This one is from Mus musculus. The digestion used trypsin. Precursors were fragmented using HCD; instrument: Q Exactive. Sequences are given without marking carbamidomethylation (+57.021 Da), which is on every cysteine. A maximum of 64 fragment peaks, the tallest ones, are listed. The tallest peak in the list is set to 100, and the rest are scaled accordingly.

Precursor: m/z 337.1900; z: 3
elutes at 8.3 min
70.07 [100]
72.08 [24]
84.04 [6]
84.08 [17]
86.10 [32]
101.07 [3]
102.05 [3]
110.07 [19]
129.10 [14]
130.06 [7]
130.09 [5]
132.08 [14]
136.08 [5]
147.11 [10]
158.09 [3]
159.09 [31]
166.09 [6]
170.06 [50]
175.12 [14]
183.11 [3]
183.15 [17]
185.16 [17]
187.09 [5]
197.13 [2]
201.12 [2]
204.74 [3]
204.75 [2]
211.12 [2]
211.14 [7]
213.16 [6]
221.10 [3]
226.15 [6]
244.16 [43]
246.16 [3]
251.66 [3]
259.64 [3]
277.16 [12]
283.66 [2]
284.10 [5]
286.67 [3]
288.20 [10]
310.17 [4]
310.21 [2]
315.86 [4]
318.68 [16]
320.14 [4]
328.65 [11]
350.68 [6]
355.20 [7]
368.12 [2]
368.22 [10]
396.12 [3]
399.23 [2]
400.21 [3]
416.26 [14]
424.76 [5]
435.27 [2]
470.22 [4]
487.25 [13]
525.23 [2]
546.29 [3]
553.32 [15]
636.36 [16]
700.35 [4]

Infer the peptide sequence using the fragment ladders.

Charge 3+ and m/z 337.1900 put the neutral mass of the precursor at 1008.548 Da.

We read the y series from the C-terminus, starting from water plus a proton (19.018):
y1 175.12: +156.10 = R
y2 288.20: +113.08 = L/I
y3 416.26: +128.06 = Q
y4 553.32: +137.06 = H
y5 700.35: +147.03 = M(+15.99)
Remaining mass between the last y ion and MH+: 309.21 = a gap that this step does not resolve

For the b series, read from the N-terminus and start from a proton (1.007):
b2 211.14: +210.13 = possibly L/I + P (order not shown)
b3 310.21: +99.07 = V

That gives [gap 210.13]VM(ox)HQLR; these steps do not settle the rest. I and L are not distinguished.

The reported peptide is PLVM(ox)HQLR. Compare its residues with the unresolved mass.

210.13: PL, 210.137 by calculation
Peptide mass: 1008.554 Da (calculated).

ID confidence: 0.99
What each peak is: immonium P at 70.07 | immonium V at 72.08 | immonium Q-NH3 at 84.04 | immonium L/I at 86.10 | immonium Q at 101.07 | immonium H at 110.07 | y1-NH3+ at 158.09 | y1+ at 175.12 | a2+ at 183.15 | internal LV-CO at 185.16 | b2+ at 211.14 | internal LV at 213.16 | y4++ at 277.16 | y2+ at 288.20 | b3+ at 310.21 | parent-CH4SO+++ at 315.86 | y5-CH4SO++ at 318.68 | y5++ at 350.68 | y6-CH4SO++ at 368.22 | y3-NH3+ at 399.23 | y6++ at 400.21 | y3+ at 416.26 | y4+ at 553.32 | y5-CH4SO+ at 636.36 | y5+ at 700.35